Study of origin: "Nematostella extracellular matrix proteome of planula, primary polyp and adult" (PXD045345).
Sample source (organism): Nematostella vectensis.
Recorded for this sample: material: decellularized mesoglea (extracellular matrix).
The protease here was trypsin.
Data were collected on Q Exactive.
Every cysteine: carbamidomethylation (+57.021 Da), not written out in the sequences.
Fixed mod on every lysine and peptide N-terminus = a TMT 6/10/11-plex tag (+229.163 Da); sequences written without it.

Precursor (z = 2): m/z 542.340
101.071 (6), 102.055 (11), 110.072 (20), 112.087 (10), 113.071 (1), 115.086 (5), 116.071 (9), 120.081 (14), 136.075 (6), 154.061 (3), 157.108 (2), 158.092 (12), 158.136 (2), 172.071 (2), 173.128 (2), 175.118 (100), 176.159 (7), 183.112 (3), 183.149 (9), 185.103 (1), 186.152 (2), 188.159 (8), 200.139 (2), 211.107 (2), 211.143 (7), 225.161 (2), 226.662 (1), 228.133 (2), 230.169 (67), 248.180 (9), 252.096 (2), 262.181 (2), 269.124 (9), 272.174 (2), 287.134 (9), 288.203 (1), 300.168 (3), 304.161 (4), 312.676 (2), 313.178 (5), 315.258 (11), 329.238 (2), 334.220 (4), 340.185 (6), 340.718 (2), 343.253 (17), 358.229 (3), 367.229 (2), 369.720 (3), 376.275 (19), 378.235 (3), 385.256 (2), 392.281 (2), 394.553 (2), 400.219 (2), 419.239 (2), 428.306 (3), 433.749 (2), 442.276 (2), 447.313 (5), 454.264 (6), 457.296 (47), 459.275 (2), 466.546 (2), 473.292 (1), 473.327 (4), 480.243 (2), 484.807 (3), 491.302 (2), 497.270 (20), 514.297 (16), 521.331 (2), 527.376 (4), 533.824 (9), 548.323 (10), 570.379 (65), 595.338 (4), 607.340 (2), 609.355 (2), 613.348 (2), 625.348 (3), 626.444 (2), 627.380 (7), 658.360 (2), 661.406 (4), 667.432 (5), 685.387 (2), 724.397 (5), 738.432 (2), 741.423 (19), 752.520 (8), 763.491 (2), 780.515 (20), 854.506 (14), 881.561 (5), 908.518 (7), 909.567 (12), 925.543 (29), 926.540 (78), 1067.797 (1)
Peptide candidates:
1. LNLPLER: very strong
Mods: only the fixed ones | Formula: C46[13C]4H87N12[15N]O13 | Calculated monoisotopic mass: 1082.6651 Da | Intensity explained: 56% | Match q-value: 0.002 | Source protein: Pyridoxal phosphate homeostasis protein (NEMVEDRAFT_v1g178404, A7RIJ0) | Position in protein: 205-211 | Protein's organism: Nematostella vectensis
Explained peaks: {"y1": 175.118, "whole tag": 230.169, "b3": 570.379, "b2": 457.296, "b5": 780.515, "y4-NH3": 497.270, "y6": 741.423, "b1": 343.253, "y4": 514.297, "y1-NH3": 158.092, "E immonium": 102.055, "a1": 315.258, "R-NH3 immonium": 112.087, "int(LP-CO)": 183.149, "precursor-NH3^2": 533.824, "y2-NH3": 287.134, "a5": 752.520, "y5": 627.380, "int(LP)": 211.143, "int(PLE)": 340.185, "b4": 667.432, "y6-NH3": 724.397, "y2": 304.161, "y1-H2O": 157.108, "int(NL)": 228.133, "b5-NH3": 763.491, "y3-NH3": 400.219, "int(NL-CO)": 200.139}